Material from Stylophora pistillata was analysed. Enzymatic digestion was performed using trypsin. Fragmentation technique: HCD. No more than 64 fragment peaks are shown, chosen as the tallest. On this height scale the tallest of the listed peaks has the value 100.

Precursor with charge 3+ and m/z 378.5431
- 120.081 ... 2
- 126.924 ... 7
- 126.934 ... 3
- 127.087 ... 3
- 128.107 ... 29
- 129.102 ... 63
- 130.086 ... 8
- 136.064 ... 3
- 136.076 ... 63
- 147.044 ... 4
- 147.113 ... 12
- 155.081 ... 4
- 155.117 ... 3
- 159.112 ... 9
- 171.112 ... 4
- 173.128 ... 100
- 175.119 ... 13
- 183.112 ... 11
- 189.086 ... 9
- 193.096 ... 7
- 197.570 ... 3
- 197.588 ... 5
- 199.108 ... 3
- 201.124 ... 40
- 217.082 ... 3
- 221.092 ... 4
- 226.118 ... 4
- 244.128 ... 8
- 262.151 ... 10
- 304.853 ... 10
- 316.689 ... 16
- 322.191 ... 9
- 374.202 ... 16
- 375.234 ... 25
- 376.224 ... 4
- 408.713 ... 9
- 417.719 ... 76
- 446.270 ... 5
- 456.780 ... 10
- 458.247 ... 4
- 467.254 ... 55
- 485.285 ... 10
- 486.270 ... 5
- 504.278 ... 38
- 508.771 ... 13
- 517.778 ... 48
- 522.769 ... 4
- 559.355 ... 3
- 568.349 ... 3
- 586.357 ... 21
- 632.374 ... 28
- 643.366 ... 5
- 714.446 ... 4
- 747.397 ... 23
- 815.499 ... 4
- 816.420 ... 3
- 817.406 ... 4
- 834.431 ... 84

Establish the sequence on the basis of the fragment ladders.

Precursor m/z 378.5431 at 3+ works out to 1132.607 Da neutral mass.

Take water plus a proton (19.018) as the start and read the y series from the C-terminus:
y1 175.119: +156.101 = R
y2 262.151: +87.032 = S
y3 375.234: +113.083 = L/I
y4 504.278: +129.044 = E
y5 632.374: +128.096 = K
y6 747.397: +115.023 = D
y7 834.431: +87.034 = S
Last y -> MH+ (whole peptide): 299.18 = a gap of unknown composition

Putting the steps together: <299.18>SDKELSR. This is not a full sequence. L stands for leucine or isoleucine, which have the same mass.

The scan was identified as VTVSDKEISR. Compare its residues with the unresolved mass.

299.18: VTV, 299.185 by calculation
Peptide mass: 1132.609 Da (calculated).

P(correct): 0.99
Peak assignments:
- a2, 173.128
- y7, 834.431
- y7++, 417.719
- y8++, 467.254
- y9++, 517.778
- b2, 201.124
- y4, 504.278
- y5, 632.374
- y3, 375.234
- y6, 747.397
- y5++, 316.689
- y6++, 374.202
- y1, 175.119
- y9-H2O++, 508.771
- b2-H2O, 183.112
- y2, 262.151
- y7-H2O++, 408.713
- y4-NH3++, 244.128
- y4-H2O, 486.270
- y8-H2O++, 458.247
- y7-NH3, 817.406
- y7-H2O, 816.420